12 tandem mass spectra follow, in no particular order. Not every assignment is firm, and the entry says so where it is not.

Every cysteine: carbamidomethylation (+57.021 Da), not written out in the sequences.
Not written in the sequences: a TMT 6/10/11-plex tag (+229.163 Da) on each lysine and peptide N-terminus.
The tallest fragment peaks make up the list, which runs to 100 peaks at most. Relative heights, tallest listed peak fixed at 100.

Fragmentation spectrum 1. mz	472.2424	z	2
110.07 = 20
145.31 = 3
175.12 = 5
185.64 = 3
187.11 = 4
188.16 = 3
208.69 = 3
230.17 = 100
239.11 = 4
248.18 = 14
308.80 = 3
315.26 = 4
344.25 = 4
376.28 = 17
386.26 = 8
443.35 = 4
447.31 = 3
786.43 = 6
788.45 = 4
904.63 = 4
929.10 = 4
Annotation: none
ID: unidentified
Measured neutral mass: 942.470 Da

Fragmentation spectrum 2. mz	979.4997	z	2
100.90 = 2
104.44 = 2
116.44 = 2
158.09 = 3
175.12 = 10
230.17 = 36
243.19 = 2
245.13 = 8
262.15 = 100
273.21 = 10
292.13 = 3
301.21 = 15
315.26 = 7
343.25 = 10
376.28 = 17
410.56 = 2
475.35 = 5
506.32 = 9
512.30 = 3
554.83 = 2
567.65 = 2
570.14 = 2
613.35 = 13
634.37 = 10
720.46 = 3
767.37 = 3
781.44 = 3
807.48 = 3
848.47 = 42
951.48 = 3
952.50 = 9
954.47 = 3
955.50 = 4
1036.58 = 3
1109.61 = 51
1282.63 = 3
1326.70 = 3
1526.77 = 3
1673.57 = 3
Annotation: none
ID: unassigned
Measured neutral mass: 1956.985 Da

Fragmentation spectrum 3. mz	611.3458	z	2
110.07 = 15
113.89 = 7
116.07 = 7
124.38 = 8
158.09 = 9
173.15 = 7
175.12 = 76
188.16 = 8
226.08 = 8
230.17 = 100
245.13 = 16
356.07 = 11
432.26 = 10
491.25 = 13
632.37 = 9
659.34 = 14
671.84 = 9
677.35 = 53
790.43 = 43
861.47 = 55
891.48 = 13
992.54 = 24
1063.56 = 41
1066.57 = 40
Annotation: 175.12 is y1; 432.26 is y4; 632.37 is y6; 891.48 is y8; 491.25 is b2; 677.35 is b4; 790.43 is b5; 861.47 is b6; 158.09 is y1-NH3; 245.13 is y2-NH3; 659.34 is b4-H2O; 230.17 is cleaved tag
ID: TCVSLAVSR [95%]
Mods: only the fixed ones; Species: Homo sapiens; Measured neutral mass: 1220.677 Da

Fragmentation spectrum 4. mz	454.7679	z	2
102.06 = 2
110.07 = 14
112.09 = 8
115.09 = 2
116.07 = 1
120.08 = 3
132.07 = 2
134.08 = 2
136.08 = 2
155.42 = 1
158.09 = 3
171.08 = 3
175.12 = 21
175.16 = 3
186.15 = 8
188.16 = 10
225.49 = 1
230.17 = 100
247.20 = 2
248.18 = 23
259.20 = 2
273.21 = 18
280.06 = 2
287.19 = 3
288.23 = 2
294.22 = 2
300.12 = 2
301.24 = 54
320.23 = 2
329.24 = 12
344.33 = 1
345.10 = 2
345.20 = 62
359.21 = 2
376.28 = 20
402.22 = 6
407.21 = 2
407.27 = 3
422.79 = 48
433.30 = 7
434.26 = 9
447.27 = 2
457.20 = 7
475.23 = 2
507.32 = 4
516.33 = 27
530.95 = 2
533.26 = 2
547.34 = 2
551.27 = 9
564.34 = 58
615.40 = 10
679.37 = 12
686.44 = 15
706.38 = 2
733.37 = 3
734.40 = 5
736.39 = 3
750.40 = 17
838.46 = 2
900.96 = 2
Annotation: none
ID: unidentified
Measured neutral mass: 907.521 Da

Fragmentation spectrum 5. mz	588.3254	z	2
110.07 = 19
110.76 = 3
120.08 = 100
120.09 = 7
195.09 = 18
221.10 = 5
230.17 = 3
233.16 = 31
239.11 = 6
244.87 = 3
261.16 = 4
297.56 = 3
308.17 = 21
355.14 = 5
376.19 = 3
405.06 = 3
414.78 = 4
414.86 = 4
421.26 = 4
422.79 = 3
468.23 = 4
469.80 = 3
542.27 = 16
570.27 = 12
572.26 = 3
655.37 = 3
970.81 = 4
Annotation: none
ID: none found
Measured neutral mass: 1174.636 Da

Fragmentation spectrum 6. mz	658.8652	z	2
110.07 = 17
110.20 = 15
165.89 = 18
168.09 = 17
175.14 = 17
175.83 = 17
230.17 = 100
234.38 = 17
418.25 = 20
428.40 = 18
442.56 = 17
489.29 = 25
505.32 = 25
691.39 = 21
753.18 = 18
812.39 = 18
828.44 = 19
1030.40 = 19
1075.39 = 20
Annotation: 505.32 is y2; 691.39 is y4; 828.44 is y5; 418.25 is b2; 489.29 is b3; 110.07 is immonium H; 230.17 is cleaved tag
ID: STAHADEK [65%]
Measured neutral mass: 1315.716 Da

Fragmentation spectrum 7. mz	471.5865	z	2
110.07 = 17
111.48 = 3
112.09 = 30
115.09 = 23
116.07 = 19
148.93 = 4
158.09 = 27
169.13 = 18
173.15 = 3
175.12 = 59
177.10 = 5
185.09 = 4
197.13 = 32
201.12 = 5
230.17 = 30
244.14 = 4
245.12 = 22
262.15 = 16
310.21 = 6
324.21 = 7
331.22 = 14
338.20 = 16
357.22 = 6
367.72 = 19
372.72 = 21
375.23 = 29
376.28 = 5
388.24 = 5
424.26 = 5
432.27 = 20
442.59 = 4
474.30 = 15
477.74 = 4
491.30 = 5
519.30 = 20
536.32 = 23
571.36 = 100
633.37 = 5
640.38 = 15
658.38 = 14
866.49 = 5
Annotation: none
ID: none found
Measured neutral mass: 941.158 Da

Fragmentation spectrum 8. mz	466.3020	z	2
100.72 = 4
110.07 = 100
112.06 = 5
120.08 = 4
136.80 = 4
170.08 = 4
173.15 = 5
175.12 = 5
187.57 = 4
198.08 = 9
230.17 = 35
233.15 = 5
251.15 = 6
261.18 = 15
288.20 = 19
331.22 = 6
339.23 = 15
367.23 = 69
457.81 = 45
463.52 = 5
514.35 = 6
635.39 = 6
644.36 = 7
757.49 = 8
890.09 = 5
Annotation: none
ID: no peptide assigned
Measured neutral mass: 930.589 Da

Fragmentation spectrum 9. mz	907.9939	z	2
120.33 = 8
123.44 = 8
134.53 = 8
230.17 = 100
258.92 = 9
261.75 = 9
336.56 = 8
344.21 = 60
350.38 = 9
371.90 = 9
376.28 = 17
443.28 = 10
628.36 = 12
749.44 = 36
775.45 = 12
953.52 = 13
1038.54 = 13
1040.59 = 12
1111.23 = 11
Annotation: 376.28 is y1; 749.44 is y4; 953.52 is y6; 344.21 is b1; 443.28 is b2; 628.36 is b4; 230.17 is cleaved tag
ID: NVGQFSGFPFEK [90%]
Mods: only the fixed ones; Species: Homo sapiens; Measured neutral mass: 1813.973 Da

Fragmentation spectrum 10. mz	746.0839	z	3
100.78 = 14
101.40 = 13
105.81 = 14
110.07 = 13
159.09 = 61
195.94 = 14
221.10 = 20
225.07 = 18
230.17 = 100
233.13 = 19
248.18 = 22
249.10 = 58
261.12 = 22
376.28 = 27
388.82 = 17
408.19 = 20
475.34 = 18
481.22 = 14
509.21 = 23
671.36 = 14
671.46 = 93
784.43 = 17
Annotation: none
ID: unknown
Measured neutral mass: 2235.230 Da

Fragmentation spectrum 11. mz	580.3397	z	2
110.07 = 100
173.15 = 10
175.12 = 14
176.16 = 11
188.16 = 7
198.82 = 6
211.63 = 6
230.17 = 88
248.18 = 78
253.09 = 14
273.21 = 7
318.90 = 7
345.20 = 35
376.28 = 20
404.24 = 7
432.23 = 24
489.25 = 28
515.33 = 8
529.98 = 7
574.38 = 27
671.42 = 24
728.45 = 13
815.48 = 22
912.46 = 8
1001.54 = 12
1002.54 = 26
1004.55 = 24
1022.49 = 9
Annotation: 376.28 is y1; 574.38 is y3; 671.42 is y4; 728.45 is y5; 815.48 is y6; 345.20 is b1; 432.23 is b2; 489.25 is b3; 404.24 is a2; 230.17 is cleaved tag
ID: DSGPPTK [75%]
Measured neutral mass: 1158.665 Da

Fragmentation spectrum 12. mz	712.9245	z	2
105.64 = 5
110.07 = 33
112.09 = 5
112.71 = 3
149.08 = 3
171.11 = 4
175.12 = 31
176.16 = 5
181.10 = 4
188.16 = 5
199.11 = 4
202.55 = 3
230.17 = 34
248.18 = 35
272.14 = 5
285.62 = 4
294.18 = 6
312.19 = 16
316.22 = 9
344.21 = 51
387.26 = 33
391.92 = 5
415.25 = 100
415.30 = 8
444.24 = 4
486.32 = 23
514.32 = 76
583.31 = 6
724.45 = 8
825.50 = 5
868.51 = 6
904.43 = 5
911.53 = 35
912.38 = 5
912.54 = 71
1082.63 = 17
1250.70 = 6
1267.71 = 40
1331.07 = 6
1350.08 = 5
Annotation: 175.12 is y1; 911.53 is y8; 344.21 is b1; 415.25 is b2; 514.32 is b3; 724.45 is b5; 825.50 is b6; 272.14 is y2-NH3; 583.31 is y5-NH3; 316.22 is a1; 387.26 is a2; 486.32 is a3; 171.11 is int. AV; 181.10 is int. TP-H2O; 199.11 is int. TP; 294.18 is int. PIT-H2O; 312.19 is int. PIT; 112.09 is immonium R-NH3; 230.17 is cleaved tag
ID: NAVPITPTLNR [80%]
Measured neutral mass: 1423.834 Da

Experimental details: Origin (species): Homo sapiens. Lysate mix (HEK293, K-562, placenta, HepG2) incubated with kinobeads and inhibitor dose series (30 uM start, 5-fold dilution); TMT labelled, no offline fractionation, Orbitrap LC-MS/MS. Digestion protease: trypsin.